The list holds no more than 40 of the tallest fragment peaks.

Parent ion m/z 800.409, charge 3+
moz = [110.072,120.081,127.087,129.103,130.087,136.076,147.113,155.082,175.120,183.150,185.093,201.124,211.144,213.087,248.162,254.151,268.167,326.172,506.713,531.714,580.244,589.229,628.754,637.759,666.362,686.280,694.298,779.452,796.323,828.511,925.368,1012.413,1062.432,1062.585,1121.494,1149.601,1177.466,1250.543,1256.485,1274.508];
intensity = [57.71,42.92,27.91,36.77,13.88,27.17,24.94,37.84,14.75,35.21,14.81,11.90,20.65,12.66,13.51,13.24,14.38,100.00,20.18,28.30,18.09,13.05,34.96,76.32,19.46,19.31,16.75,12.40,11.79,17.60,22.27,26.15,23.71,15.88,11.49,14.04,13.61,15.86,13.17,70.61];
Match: GPLVDEVHQQFSPWIYQVTR (0.90)
Elemental formula: C111H163N29O31; Calculated mass: 2398.2070 Da; Share of listed intensity explained: 27%; Cleavages seen: 7 of 19
Marked peaks: {"175.120": "y1 +R", "666.362": "y5", "779.452": "y6 +I", "1062.585": "y8 +PW", "1149.601": "y9 +S", "155.082": "b2 +GP", "268.167": "b3 +L", "127.087": "a2", "110.072": "imm(H)", "120.081": "imm(F)", "136.076": "imm(Y)"}

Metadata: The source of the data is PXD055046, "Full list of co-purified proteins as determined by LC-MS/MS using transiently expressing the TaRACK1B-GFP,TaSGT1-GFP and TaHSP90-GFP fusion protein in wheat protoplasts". This sample is of Triticum aestivum origin. enzyme=trypsin. For these spectra the fragmentation method was HCD.